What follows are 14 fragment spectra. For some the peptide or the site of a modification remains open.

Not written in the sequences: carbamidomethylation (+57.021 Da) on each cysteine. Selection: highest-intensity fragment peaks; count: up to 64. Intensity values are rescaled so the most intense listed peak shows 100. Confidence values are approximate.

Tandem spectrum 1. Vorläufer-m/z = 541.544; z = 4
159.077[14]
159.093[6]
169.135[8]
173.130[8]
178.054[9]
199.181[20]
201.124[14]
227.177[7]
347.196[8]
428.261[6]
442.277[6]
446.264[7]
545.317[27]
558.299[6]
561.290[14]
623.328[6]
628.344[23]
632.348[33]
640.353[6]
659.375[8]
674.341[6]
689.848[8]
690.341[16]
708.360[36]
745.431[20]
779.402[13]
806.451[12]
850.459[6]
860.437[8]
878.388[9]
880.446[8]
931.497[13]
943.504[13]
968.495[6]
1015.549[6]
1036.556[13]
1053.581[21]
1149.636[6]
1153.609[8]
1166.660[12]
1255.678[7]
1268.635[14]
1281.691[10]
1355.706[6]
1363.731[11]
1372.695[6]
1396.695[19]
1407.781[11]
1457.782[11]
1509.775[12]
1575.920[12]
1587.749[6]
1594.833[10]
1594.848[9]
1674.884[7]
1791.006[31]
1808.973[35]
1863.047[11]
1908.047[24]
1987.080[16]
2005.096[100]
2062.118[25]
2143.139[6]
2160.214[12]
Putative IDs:
- TGPVTLHTQTAIHFAEQIAK (0.98)
Chemical formula: C97H155N27O29
Share of listed intensity explained: 33%
Ion assignments: 2005.10 = y18+ | 1808.97 = y16+ | 2062.12 = y19+ | 1908.05 = y17+ | 1987.08 = y18-H2O+ | 201.12 = y2-NH3+ | 159.08 = b2+ | 1036.56 = b10+ | 943.50 = y8+ | 806.45 = y7+ | 1457.78 = y13+ | 1594.83 = y14+ | 659.38 = y6+

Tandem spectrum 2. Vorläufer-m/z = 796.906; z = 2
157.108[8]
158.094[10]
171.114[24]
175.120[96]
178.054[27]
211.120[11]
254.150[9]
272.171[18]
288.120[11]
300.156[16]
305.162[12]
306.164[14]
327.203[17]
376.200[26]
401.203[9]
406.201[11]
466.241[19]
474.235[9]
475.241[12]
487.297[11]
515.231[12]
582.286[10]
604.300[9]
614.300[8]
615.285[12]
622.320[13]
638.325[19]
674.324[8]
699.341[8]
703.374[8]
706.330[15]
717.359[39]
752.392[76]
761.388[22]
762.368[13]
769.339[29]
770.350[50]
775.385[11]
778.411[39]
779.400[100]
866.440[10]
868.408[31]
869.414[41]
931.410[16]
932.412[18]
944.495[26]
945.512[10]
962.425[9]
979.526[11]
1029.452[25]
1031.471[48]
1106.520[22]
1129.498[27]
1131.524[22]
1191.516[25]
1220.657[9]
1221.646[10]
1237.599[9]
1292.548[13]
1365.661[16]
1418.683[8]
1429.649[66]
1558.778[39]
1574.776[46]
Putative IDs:
- ARQEELYSELQAR (0.99)
Chemical formula: C67H109N21O24
Share of listed intensity explained: 24%
Ion assignments: 175.12 = y1+ | 752.39 = y12-H2O++ | 761.39 = y12++ | 1106.52 = b9+ | 1365.66 = y11+ | 211.12 = b2-NH3+ | 406.20 = int ELY | 487.30 = y4+ | 979.53 = y8+ | 158.09 = y1-NH3+ | 866.44 = y7+ | 1237.60 = y10+ | 1418.68 = b12+ | 614.30 = b5+ | 674.32 = b11++ | 157.11 = y1-H2O+ | 703.37 = y6+

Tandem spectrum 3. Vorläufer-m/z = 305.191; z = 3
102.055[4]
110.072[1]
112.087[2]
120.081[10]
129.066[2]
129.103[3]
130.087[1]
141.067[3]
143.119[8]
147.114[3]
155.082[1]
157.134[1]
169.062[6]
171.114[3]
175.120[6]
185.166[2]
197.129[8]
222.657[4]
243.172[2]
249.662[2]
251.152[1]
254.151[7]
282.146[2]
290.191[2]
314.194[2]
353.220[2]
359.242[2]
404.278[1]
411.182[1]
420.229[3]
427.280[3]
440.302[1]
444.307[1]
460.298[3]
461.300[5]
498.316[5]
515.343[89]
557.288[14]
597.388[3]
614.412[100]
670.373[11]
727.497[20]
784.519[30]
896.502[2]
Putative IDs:
- EGIVALRR (0.99)
Chemical formula: C39H72N14O11
Share of listed intensity explained: 76%
Ion assignments: 614.41 = y5+ | 515.34 = y4+ | 784.52 = y7+ | 727.50 = y6+ | 143.12 = int GI-CO | 169.06 = b2-H2O+ | 175.12 = y1+ | 498.32 = y4-NH3+ | 222.66 = y3++ | 102.06 = a1+ | 597.39 = y5-NH3+ | 427.28 = y3-NH3+ | 171.11 = int GI | 249.66 = y4-NH3++ | 243.17 = y6+++ | 314.19 = y2-NH3+ | 282.15 = b3-H2O+ | 112.09 = R-NH3 immonium | 444.31 = y3+ | 440.30 = int VALR

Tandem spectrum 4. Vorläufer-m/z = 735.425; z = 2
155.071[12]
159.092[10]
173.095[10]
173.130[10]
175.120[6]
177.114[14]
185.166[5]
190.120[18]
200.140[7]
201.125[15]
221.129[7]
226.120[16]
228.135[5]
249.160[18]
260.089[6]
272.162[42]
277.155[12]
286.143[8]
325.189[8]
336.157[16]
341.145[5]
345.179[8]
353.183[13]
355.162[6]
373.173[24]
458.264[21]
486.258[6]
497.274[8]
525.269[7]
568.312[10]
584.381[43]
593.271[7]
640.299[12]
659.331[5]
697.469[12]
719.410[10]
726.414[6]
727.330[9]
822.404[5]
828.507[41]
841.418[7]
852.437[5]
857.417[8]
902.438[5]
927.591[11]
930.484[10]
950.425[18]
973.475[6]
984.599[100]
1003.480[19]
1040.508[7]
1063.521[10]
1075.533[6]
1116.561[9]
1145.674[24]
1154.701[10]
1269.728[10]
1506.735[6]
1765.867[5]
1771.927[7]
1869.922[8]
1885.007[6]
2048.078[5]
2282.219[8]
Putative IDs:
- LSDGIGVMLPQVLK (0.99)
Chemical formula: C66H116N16O19S
Share of listed intensity explained: 43%
Ion assignments: 984.60 = y9+ | 584.38 = y5+ | 828.51 = y7+ | 373.17 = b4+ | 458.26 = a5+ | 201.13 = b2+ | 697.47 = y6+ | 173.13 = a2+ | 1154.70 = y11+ | 1269.73 = y12+ | 325.19 = int PQV | 286.14 = int DGI | 345.18 = a4+ | 525.27 = b6-H2O+ | 726.41 = parent-H2O++ | 260.09 = int SDG | 486.26 = b5+ | 355.16 = b4-H2O+ | 228.14 = int GIG

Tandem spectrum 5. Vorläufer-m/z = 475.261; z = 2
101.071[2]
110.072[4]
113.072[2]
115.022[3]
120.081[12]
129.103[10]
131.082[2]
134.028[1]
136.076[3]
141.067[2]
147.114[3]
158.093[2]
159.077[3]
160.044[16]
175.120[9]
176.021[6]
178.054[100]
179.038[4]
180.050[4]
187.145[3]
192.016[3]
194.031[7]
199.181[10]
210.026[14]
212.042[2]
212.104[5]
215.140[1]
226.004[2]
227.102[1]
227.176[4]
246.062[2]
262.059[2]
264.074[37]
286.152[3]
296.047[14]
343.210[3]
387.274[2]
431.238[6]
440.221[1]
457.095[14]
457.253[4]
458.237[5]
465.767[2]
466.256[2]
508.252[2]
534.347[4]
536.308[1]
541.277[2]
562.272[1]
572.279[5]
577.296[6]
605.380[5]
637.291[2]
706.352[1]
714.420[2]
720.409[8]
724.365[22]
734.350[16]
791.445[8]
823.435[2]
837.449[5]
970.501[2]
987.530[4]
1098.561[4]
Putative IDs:
- GTADAFIVR (0.90)
Chemical formula: C42H68N12O13
Share of listed intensity explained: 14%
Ion assignments: 120.08 = F immonium | 175.12 = y1+ | 720.41 = y6+ | 791.45 = y7+ | 605.38 = y5+ | 212.10 = b3-H2O+ | 534.35 = y4+ | 159.08 = b2+ | 131.08 = a2+ | 387.27 = y3+ | 141.07 = b2-H2O+ | 466.26 = parent-H2O++ | 158.09 = y1-NH3+

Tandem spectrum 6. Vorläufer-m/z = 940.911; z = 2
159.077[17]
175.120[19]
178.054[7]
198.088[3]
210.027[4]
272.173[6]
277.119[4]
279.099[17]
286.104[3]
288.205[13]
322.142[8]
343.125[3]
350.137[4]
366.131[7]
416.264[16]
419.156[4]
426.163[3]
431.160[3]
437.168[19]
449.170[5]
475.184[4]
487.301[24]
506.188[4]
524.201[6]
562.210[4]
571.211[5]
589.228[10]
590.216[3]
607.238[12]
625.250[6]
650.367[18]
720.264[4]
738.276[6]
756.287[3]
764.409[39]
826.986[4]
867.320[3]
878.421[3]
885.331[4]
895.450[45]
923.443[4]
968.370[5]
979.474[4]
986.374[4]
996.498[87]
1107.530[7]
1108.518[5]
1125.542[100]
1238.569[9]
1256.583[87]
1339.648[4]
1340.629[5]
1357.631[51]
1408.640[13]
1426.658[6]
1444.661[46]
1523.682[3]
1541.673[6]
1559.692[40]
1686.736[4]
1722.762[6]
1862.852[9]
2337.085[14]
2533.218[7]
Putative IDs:
- SAYDSTMETMNYAQIR (0.99)
Chemical formula: C78H121N21O29S2
Share of listed intensity explained: 85%
Ion assignments: 1125.54 = y9+ | 996.50 = y8+ | 1256.58 = y10+ | 1357.63 = y11+ | 1444.66 = y12+ | 895.45 = y7+ | 1559.69 = y13+ | 764.41 = y6+ | 487.30 = y4+ | 437.17 = b4+ | 175.12 = y1+ | 650.37 = y5+ | 279.10 = int YD | 159.08 = b2+ | 416.26 = y3+ | 288.21 = y2+ | 607.24 = b6-H2O+ | 1238.57 = y10-H2O+ | 322.14 = b3+ | 366.13 = int YDS | 1107.53 = y9-H2O+ | 1426.66 = y12-H2O+ | 1722.76 = y14+ | 524.20 = b5+ | 738.28 = b7-H2O+ | 1541.67 = y13-H2O+ | 625.25 = b6+ | 1108.52 = y9-NH3+ | 968.37 = b9-H2O+ | 449.17 = int STME | 885.33 = b8+ | 979.47 = y8-NH3+ | 506.19 = b5-H2O+ | 350.14 = int AYD | 419.16 = b4-H2O+ | 986.37 = b9+ | 756.29 = b7+ | 878.42 = y7-NH3+ | 867.32 = b8-H2O+

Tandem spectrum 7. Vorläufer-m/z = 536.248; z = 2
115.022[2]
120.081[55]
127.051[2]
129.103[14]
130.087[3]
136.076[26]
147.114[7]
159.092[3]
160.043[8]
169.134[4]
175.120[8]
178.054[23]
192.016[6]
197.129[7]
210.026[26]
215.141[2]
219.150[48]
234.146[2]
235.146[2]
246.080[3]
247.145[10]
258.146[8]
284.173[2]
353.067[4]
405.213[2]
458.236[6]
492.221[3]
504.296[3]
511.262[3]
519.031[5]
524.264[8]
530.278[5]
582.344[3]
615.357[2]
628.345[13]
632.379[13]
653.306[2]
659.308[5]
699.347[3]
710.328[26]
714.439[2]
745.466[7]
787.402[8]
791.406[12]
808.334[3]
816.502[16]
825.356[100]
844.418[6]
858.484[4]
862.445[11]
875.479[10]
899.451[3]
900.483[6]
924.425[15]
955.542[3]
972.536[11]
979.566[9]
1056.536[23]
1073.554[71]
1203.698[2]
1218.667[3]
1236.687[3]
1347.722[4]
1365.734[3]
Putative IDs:
- FVDGEWYR (0.99)
Chemical formula: C51H66N12O14
Share of listed intensity explained: 43%
Ion assignments: 825.36 = y6+ | 120.08 = F immonium | 219.15 = a2+ | 710.33 = y5+ | 136.08 = Y immonium | 924.43 = y7+ | 247.15 = b2+ | 175.12 = y1+ | 524.26 = y3+ | 159.09 = W immonium | 808.33 = y6-NH3+ | 653.31 = y4+

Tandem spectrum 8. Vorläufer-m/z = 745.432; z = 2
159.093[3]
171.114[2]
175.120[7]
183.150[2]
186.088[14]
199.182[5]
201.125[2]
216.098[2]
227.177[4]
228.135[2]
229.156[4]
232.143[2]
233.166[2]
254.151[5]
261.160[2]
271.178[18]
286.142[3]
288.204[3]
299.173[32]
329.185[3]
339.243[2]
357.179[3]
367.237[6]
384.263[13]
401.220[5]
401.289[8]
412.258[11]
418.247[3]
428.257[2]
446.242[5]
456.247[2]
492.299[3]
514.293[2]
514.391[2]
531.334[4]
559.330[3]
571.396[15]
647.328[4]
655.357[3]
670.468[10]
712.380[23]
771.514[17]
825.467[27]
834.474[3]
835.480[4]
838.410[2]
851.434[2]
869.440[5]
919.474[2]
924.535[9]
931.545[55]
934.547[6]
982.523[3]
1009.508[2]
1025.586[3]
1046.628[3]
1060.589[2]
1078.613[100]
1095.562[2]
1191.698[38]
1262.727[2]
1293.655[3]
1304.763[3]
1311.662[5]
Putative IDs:
- GGALLFCTVGILLR (0.99)
Chemical formula: C68H116N18O17S
Share of listed intensity explained: 68%
Ion assignments: 1078.61 = y9+ | 931.55 = y8+ | 1191.70 = y10+ | 299.17 = b4+ | 271.18 = y2-NH3+ | 771.51 = y7+ | 571.40 = y5+ | 186.09 = b3+ | 384.26 = y3-NH3+ | 412.26 = b5+ | 670.47 = y6+ | 401.29 = y3+ | 175.12 = y1+ | 199.18 = int LL-CO | 227.18 = int LL | 531.33 = a6+ | 559.33 = b6+ | 288.20 = y2+ | 261.16 = int LF | 233.17 = int LF-CO | 171.11 = int GI | 201.13 = int TV | 919.47 = b9+

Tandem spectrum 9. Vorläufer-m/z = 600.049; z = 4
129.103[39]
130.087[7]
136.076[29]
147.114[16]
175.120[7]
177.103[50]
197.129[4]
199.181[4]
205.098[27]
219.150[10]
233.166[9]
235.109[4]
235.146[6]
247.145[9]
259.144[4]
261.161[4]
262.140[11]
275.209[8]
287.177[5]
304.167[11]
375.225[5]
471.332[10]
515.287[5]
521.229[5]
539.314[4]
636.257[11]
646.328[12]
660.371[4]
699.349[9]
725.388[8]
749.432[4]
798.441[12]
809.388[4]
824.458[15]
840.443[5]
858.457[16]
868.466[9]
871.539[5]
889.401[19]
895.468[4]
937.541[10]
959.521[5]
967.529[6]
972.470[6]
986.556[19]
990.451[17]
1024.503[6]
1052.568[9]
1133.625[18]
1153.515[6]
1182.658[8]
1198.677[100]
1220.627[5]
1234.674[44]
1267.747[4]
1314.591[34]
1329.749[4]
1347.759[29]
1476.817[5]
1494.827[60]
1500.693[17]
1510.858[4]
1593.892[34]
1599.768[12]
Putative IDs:
- KPVVDCVVSVPCFYTDAERR (0.90)
Chemical formula: C104H165N29O32S2
Share of listed intensity explained: 14%
Ion assignments: 1314.59 = y10+ | 136.08 = Y immonium | 1500.69 = y12+ | 1599.77 = y13+ | 646.33 = y5+ | 699.35 = b6+ | 175.12 = y1+ | 261.16 = b5-H2O++ | 539.31 = b5+

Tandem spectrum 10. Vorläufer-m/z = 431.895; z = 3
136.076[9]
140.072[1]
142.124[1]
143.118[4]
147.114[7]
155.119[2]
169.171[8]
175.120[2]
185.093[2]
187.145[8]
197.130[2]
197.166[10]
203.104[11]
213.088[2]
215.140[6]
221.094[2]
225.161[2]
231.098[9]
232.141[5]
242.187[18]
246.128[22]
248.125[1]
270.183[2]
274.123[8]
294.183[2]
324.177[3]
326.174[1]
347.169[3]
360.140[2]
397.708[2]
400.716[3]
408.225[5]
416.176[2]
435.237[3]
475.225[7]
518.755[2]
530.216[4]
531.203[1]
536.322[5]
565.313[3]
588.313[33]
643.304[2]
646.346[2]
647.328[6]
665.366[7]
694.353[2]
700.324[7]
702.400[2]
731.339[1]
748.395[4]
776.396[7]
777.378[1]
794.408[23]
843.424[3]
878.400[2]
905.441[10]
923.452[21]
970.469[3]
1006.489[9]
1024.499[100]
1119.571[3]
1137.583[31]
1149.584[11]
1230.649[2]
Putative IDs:
- VAVFTENASEVK (0.70)
Ion assignments: 1024.50 = y9+ | 242.19 = a3+ | 1006.49 = y9-H2O+ | 147.11 = y1+ | 143.12 = a2+ | 324.18 = y6++ | 270.18 = b3+

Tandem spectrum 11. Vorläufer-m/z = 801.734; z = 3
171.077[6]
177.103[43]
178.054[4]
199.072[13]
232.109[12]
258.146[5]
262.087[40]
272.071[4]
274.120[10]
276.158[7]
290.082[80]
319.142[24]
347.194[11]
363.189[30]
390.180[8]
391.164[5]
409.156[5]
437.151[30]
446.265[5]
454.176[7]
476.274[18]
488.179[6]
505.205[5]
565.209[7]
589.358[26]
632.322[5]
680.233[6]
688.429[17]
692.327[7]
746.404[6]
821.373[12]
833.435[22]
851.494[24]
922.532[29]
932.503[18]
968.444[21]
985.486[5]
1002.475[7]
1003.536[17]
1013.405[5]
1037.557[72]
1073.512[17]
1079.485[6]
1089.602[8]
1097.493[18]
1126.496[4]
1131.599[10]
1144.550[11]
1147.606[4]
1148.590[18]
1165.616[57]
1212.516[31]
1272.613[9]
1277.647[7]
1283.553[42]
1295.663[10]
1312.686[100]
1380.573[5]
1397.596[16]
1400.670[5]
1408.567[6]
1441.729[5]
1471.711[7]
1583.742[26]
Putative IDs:
- AFLHYPDSAAAQQAVSCLQGLR (0.90)
Chemical formula: C105H163N31O32S
Share of listed intensity explained: 22%
Ion assignments: 1312.69 = y12-H2O+ | 833.44 = y7+ | 932.50 = y8+ | 1073.51 = b10+ | 1003.54 = y9+ | 1144.55 = b11+ | 1131.60 = y10+ | 1272.61 = b12+ | 1002.48 = b9+ | 1471.71 = b14+ | 692.33 = b13-NH3++ | 746.40 = y6+ | 632.32 = b5+ | 1400.67 = b13+ | 258.15 = int AVS

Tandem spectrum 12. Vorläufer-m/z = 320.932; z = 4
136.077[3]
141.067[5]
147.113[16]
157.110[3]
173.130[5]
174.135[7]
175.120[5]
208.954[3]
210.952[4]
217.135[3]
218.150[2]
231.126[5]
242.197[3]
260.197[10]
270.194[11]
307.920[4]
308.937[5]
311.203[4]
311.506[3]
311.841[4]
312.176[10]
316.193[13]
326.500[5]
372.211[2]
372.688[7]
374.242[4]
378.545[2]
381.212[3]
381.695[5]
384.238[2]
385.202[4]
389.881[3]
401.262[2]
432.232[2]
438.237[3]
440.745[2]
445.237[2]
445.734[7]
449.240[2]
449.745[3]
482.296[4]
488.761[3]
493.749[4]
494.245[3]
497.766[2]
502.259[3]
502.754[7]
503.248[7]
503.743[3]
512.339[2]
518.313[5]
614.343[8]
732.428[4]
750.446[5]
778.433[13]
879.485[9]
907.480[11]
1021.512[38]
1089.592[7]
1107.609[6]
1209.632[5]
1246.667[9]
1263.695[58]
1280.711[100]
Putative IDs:
- RLNKHEENLK (0.99)
Chemical formula: C54H93N19O17
Share of listed intensity explained: 53%
Ion assignments: 1280.71 = parent+ | 1021.51 = b8+ | 147.11 = y1+ | 316.19 = b5-H2O++ | 778.43 = b6+ | 270.19 = b2+ | 907.48 = b7+ | 260.20 = y2+ | 879.49 = y7-H2O+ | 445.73 = b7-NH3++ | 502.75 = b8-NH3++ | 750.45 = a6+ | 385.20 = y6++ | 374.24 = y3+ | 502.26 = b8-H2O++ | 217.14 = b5+++ | 242.20 = a2+ | 381.21 = b6-NH3++ | 512.34 = b4+ | 384.24 = b3+ | 449.24 = y7++ | 445.24 = b7-H2O++

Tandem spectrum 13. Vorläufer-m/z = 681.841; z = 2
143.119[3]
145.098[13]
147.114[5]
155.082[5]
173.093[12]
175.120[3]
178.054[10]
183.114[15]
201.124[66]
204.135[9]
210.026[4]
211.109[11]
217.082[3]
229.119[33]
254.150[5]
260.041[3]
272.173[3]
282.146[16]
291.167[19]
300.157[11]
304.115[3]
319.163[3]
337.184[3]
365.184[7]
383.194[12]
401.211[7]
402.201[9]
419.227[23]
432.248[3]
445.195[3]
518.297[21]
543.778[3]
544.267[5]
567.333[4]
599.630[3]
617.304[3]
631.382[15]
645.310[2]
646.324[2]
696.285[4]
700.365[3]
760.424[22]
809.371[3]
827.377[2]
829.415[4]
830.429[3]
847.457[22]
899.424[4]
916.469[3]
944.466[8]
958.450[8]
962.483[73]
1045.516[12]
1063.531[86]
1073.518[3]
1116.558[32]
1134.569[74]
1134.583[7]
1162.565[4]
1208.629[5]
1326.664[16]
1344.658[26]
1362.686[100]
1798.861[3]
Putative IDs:
- SESELGRKWDR (0.60)
Ion assignments: 1362.69 = parent+ | 760.42 = y5+ | 175.12 = y1+ | 217.08 = b2+ | 304.12 = b3+

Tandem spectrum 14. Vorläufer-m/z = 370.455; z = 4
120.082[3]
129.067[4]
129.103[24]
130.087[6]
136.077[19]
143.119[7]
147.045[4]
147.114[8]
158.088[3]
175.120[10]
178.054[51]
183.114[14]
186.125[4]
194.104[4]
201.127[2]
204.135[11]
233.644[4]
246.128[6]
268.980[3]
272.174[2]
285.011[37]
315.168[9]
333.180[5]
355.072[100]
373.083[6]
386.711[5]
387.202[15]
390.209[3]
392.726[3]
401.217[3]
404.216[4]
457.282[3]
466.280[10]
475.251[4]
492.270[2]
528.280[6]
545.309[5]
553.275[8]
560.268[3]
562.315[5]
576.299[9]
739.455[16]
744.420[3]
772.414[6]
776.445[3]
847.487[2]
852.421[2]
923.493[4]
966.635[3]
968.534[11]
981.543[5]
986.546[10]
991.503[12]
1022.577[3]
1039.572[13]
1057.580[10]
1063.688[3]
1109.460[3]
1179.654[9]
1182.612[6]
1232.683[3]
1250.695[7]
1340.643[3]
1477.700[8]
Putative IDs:
- EVAGAKPHITAAEGK (0.99)
Chemical formula: C64H107N19O21
Share of listed intensity explained: 27%
Ion assignments: 129.10 = y1-H2O+ | 387.20 = b8-NH3++ | 204.14 = y2+ | 1057.58 = b11-H2O+ | 986.55 = b10-H2O+ | 315.17 = y3-H2O+ | 576.30 = y6+ | 1179.65 = y12+ | 147.11 = y1+ | 1250.70 = y13+ | 130.09 = y1-NH3+ | 772.41 = b8-H2O+ | 386.71 = b8-H2O++ | 333.18 = y3+ | 923.49 = y9+ | 404.22 = y4+ | 475.25 = y5+ | 186.13 = y2-H2O+ | 1232.68 = y13-H2O+ | 158.09 = y3-H2O++ | 201.13 = a2+

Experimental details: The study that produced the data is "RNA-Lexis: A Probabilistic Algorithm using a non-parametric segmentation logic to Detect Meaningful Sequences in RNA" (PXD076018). Organism(s): Homo sapiens. Cleavage enzyme: trypsin. The instrument was Orbitrap Exploris 480. Fragment peaks have been charge-reduced to 1+ wherever their charge could be determined.